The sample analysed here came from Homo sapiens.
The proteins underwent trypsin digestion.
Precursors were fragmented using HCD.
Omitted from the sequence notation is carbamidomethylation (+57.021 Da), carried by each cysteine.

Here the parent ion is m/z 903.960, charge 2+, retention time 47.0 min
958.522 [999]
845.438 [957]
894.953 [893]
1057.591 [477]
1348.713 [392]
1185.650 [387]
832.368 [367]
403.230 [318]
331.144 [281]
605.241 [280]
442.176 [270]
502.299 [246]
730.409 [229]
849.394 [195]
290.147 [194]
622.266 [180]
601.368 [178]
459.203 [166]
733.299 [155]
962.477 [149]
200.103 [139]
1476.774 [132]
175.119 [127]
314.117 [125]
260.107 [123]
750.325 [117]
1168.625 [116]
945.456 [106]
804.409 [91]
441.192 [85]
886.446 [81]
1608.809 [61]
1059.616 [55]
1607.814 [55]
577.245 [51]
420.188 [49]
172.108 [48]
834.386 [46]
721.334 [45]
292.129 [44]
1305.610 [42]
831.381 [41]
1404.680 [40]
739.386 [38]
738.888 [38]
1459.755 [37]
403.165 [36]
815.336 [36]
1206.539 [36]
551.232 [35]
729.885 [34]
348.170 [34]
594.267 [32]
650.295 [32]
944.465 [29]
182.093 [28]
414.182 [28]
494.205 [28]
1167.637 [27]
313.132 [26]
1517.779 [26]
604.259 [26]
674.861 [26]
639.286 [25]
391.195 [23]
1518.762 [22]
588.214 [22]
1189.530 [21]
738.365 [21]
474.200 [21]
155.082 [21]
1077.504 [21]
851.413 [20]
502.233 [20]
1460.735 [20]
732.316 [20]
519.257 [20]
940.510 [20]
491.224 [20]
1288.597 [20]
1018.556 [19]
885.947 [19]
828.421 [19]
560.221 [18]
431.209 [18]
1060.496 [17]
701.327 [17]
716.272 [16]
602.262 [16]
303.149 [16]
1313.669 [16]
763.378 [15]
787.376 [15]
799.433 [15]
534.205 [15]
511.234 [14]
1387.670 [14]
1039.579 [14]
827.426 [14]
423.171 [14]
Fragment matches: 172.108 = a2+; 175.119 = y1+; 182.093 = b2-H2O+; 200.103 = b2+; 260.107 = MQ internal; 290.147 = y2+; 292.129 = QY internal; 303.149 = a3+; 313.132 = b3-H2O+; 314.117 = b3-NH3+; 331.144 = b3+; 391.195 = YQV internal; 403.230 = y3+; 420.188 = QYQ internal; 423.171 = MQY internal; 431.209 = a4+; 441.192 = b4-H2O+; 442.176 = b4-NH3+; 459.203 = b4+; 494.205 = AMQY internal; 502.299 = y4+; 519.257 = QYQV internal; 551.232 = MQYQ internal; 594.267 = a5+; 601.368 = y5+; 604.259 = b5-H2O+; 605.241 = b5-NH3+; 622.266 = b5+; 674.861 = y11++; 729.885 = y12-H2O++; 730.409 = y6+; 732.316 = b6-H2O+; 733.299 = b6-NH3+; 738.888 = y12++; 739.386 = y12++ isotope; 750.325 = b6+; 804.409 = y13++; 827.426 = y7-H2O+; 831.381 = b7-H2O+; 832.368 = b7-NH3+; 845.438 = y7+; 849.394 = b7+; 894.953 = p-H2O++; 940.510 = y8-H2O+; 944.465 = b8-H2O+; 945.456 = b8-NH3+; 958.522 = y8+; 962.477 = b8+; 1039.579 = y9-H2O+; 1057.591 = y9+; 1077.504 = b9+; 1167.637 = y10-H2O+; 1168.625 = y10-NH3+; 1185.650 = y10+; 1189.530 = b10-NH3+; 1206.539 = b10+; 1288.597 = b11-NH3+; 1305.610 = b11+; 1348.713 = y11+; 1387.670 = b12-NH3+; 1404.680 = b12+; 1459.755 = y12-NH3+; 1476.774 = y12+; 1517.779 = b13+; 1607.814 = y13+; 1608.809 = y13+ isotope
Suggested sequence: QAMQYQVLN[Deamidated]EVVIDR
Reliability: confident
Competing matches: -
Calculated monoisotopic mass: 1805.8982 Da | Explained intensity: 91% | Cleavages seen: 13 of 14 | Protein: NAD kinase (NADK, O95544) | Observed mass: 1805.905 Da